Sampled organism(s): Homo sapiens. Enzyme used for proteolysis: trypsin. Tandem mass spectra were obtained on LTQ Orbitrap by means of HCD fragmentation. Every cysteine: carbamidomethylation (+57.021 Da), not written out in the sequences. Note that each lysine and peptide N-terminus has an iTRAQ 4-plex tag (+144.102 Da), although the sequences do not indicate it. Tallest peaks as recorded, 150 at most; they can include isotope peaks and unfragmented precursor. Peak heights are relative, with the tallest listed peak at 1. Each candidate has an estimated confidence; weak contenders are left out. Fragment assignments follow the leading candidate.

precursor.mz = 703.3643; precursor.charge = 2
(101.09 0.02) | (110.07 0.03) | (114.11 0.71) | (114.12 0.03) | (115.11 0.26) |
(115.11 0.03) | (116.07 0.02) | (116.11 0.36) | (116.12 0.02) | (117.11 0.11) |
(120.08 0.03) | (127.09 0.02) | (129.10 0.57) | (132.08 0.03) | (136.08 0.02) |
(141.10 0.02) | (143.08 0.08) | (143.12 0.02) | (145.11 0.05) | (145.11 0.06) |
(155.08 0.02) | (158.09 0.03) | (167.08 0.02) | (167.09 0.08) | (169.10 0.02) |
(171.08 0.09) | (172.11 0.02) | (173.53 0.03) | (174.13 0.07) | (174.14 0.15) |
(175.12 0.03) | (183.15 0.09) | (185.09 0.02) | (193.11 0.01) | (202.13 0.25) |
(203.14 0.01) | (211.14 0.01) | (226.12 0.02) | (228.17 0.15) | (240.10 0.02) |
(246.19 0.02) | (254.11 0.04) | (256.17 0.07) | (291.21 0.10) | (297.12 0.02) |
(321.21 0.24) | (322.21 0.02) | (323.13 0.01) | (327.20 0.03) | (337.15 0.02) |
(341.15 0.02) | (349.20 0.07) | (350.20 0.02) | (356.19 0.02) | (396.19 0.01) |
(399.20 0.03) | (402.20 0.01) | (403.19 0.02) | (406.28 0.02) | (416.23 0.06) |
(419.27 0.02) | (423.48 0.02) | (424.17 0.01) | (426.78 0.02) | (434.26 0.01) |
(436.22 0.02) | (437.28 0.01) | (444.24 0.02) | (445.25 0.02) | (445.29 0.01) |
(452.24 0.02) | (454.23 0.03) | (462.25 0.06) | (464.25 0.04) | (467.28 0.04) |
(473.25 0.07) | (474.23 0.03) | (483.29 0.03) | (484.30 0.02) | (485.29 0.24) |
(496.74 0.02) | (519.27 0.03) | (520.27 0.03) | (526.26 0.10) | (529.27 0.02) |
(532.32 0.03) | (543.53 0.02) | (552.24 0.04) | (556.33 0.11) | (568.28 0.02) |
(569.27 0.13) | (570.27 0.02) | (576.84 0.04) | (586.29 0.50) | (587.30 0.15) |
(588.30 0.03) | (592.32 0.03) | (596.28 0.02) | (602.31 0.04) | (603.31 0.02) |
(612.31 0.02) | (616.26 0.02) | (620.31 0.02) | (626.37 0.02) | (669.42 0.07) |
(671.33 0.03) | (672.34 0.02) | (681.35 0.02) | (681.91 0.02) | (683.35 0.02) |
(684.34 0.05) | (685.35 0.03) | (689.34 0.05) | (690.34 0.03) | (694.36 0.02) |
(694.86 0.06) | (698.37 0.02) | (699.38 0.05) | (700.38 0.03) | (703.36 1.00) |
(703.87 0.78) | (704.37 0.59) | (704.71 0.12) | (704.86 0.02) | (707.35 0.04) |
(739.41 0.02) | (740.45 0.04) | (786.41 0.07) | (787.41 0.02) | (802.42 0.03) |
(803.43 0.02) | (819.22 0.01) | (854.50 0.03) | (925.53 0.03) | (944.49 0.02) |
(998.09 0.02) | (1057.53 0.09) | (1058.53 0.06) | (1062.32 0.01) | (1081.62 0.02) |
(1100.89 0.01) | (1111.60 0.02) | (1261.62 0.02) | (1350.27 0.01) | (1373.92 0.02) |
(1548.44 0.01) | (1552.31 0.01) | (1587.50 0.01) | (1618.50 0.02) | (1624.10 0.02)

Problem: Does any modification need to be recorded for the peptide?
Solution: Yep: oxidation on P3 and oxidation on P8.

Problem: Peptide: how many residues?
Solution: The peptide has 13 residues.

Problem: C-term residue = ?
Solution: R, arginine.

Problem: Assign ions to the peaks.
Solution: 175.12: y1, 416.23: y4, 473.25: y5, 586.29: y6, 699.38: y7, 786.41: y8, 944.49: y10, 1057.53: y11, 529.27: y11^2, 202.13: b1, 349.20: b2, 462.25: b3, 519.27: b4, 620.31: b5, 707.35: b6, 158.09: y1-NH3, 399.20: y4-NH3, 568.28: y6-H2O, 569.27: y6-NH3, 444.24: b3-H2O, 602.31: b5-H2O, 689.34: b6-H2O, 802.42: b7-H2O, 174.13: a1, 321.21: a2, 434.26: a3, 592.32: a5, 694.36: parent-H2O^2, 694.86: parent-NH3^2, 703.36: parent^2, 120.08: imm. F, 145.11: whole tag, 114.11: reporter, 114.12: reporter, 115.11: reporter, 115.11: reporter, 116.11: reporter, 116.12: reporter, 117.11: reporter, 203.14: b1 isotope, 322.21: a2 isotope, 350.20: b2 isotope, 570.27: y6-NH3 isotope, 587.30: y6 isotope, 588.30: y6 2nd isotope, 603.31: b5-H2O isotope, 690.34: b6-H2O isotope, 700.38: y7 isotope, 703.87: parent^2 isotope, 704.37: parent^2 2nd isotope, 704.86: parent^2 3rd isotope, 787.41: y8 isotope, 803.43: b7-H2O isotope, 1058.53: y11 isotope

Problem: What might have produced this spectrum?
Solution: GFP[+15.9949]GTSLP[+15.9949]GPSGR [0.90]

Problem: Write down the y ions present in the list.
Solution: y1, y4, y5, y6, y7, y8, y10 and y11.

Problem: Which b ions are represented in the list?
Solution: b1, b2, b3, b4, b5 and b6.

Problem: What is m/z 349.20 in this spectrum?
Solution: Identity of m/z 349.20: b2 - the first 2 residues (GF), charge 1+.